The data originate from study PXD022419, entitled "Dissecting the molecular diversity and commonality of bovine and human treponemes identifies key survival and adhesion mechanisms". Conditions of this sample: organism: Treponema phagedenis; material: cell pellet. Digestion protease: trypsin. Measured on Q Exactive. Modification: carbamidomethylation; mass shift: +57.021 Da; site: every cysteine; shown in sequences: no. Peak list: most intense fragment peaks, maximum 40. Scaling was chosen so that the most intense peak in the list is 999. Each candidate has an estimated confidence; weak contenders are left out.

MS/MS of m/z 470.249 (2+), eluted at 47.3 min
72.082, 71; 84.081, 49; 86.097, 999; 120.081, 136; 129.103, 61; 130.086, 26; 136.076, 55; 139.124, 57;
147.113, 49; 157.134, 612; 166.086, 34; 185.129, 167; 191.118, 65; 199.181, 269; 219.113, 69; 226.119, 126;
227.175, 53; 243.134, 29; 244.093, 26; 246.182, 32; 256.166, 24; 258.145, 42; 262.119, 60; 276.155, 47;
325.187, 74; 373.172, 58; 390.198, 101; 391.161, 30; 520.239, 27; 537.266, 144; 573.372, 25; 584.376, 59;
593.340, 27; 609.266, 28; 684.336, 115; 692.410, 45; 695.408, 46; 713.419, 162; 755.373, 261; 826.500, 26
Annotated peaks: 147.11 = y(1) +K, 276.16 = y(2) +E, 390.20 = y(3) +N, 537.27 = y(4) +F, 684.34 = y(5) +F, 755.37 = y(6) +A, 185.13 = b(2) +AI, 256.17 = b(3) +A, 129.10 = y(1)-H2O, 130.09 = y(1)-NH3, 258.15 = y(2)-H2O, 373.17 = y(3)-NH3, 520.24 = y(4)-NH3, 157.13 = a(2), 191.12 = AF-CO internal, 219.11 = AF internal, 244.09 = NE internal, 262.12 = FN internal, 391.16 = FNE internal, 84.08 = Imm-K-NH3, 86.10 = Imm-L/I, 120.08 = Imm-F
Rank 1: AIAFFNEK (very strong, 99%)
Modified residues: none | Chemical formula: C45H66N10O12 | Matched intensity: 72% | Bond coverage: 6 of 7 | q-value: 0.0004 | Observed mass: 938.483 Da | Residues the ladder does not order: A1-I2